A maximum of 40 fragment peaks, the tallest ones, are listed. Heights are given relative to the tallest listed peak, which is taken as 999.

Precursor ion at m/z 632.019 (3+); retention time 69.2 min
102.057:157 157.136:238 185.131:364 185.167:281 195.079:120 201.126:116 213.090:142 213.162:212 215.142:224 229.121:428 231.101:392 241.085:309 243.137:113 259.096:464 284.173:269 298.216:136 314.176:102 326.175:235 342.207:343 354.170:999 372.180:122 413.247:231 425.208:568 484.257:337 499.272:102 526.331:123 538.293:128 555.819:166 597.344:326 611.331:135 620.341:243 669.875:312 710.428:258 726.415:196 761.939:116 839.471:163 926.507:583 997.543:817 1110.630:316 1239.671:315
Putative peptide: EELALVEIASEILAEHK, 99%
Mods: none; Formula: C84H140N20O29; Calculated monoisotopic mass: 1893.0095 Da; Intensity explained: 94%; Bond coverage: 13 of 16; Residues whose order the peaks leave open: A14-E15, H16-K17
Ion assignments: [(102.057, "a1"), (157.136, "int(LA-CO)"), (185.131, "int(LA)"), (185.167, "int(LV-CO)"), (201.126, "int(VE-CO)"), (213.162, "int(LV)"), (215.142, "int(EL-CO)"), (229.121, "int(VE)"), (231.101, "a2"), (241.085, "b2-H2O"), (243.137, "int(EL)"), (259.096, "b2"), (284.173, "y2"), (298.216, "int(LAL)"), (314.176, "int(ELA)"), (342.207, "int(LVE)"), (354.170, "b3-H2O"), (372.180, "b3"), (413.247, "int(ALVE)"), (425.208, "b4-H2O"), (484.257, "y4"), (499.272, "y9 2+"), (538.293, "b5-H2O"), (555.819, "y10 2+"), (597.344, "y5"), (611.331, "y11-H2O 2+"), (620.341, "y11 2+"), (669.875, "y12 2+"), (710.428, "y6"), (726.415, "y13 2+"), (761.939, "y14 2+"), (839.471, "y7"), (926.507, "y8"), (997.543, "y9"), (1110.630, "y10"), (1239.671, "y11")]

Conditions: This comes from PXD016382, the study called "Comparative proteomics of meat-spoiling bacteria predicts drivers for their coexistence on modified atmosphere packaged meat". Experimental condition: material: bacterial cells; medium: meat simulation medium; time: exponential growth phase. Digestion protease: trypsin. The spectra come from Q Exactive HF-X, and fragmentation was by HCD.